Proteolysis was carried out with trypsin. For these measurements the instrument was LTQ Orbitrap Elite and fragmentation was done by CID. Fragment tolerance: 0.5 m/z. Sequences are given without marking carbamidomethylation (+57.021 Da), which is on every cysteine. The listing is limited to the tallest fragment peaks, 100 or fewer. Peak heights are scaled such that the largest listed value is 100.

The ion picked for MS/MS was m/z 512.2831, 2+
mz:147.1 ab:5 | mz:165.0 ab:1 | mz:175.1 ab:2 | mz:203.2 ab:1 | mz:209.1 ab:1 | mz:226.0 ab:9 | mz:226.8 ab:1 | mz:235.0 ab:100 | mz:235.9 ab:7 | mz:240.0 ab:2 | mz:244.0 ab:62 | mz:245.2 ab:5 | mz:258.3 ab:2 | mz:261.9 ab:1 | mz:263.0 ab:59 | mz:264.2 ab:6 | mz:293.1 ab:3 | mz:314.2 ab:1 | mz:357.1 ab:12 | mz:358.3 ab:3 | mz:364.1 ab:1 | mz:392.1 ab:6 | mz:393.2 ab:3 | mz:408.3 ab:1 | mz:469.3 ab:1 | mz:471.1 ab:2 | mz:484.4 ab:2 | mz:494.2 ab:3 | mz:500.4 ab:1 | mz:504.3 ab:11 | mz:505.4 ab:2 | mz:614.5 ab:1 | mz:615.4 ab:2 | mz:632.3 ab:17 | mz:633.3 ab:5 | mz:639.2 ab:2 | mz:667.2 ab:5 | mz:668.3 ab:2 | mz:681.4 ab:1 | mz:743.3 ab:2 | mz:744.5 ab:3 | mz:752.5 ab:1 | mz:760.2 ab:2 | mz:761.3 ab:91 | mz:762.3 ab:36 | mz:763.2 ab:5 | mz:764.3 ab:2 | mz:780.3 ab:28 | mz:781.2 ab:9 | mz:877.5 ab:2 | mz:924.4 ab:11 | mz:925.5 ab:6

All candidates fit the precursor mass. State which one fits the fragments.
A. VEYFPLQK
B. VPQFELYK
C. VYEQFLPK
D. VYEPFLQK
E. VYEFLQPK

Chosen: C (VYEQFLPK). Matches among the b and y ions: 5 for A, 3 for B, 12 for C, 7 for D and 9 for E.

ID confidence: near certain
Fragment matches: 235.0: a(2); 761.3: y(6); 244.0: y(2); 263.0: b(2); 762.3: y(6) M+1; 780.3: b(6); 632.3: y(5); 357.1: y(3); 924.4: y(7); 504.3: y(4); 781.2: b(6) M+1; 226.0: y(2)-H2O; 392.1: b(3); 925.5: y(7) M+1; 667.2: b(5); 633.3: y(5) M+1; 147.1: y(1); 358.3: y(3) M+1; 505.4: y(4) M+1; 743.3: y(6)-H2O; 668.3: b(5) M+1